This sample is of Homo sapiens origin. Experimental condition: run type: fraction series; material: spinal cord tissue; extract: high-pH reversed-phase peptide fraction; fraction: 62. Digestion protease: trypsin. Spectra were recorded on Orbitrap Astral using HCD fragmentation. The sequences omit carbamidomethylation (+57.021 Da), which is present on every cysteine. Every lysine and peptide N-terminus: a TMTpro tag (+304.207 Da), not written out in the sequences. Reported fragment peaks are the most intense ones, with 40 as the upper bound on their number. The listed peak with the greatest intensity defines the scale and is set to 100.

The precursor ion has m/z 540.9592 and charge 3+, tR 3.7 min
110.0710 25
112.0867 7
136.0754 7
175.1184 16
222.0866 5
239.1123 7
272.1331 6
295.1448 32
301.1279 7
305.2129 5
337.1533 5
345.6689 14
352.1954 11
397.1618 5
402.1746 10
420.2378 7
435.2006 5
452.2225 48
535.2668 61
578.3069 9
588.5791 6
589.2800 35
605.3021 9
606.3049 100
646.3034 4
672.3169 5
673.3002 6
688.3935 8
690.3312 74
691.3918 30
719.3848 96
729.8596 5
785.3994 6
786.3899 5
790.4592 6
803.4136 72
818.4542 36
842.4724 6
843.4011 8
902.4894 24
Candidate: DDALVITHYNR
Confidence: confident, 99%
Lower-ranked matches: none found
Modifications: only the fixed ones; Chemical formula: C65[13C]7H114N18[15N]2O22; Theoretical neutral mass: 1619.8592 Da; Error: -2.1 ppm; Explained intensity: 93%; Backbone bonds with an ion: 9 of 10; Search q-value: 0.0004; Species: Homo sapiens; Observed mass: 1619.856 Da
Assigned peaks: imm H (110.0710), imm R-NH3 (112.0867), imm Y (136.0754), y1 (175.1184), internal TH (239.1123), y2-NH3 (272.1331), y4++ (295.1448), internal HY (301.1279), cleaved tag (305.2129), y5-NH3++ (337.1533), y5++ (345.6689), internal ITH (352.1954), internal THY (402.1746), b1 (420.2378), y3-NH3 (435.2006), y3 (452.2225), b2 (535.2668), a3 (578.3069), y4 (589.2800), b3 (606.3049), y5-H2O (672.3169), y5-NH3 (673.3002), y5 (690.3312), a4 (691.3918), b4 (719.3848), y6-H2O (785.3994), y6-NH3 (786.3899), a5 (790.4592), y6 (803.4136), b5 (818.4542), y7 (902.4894)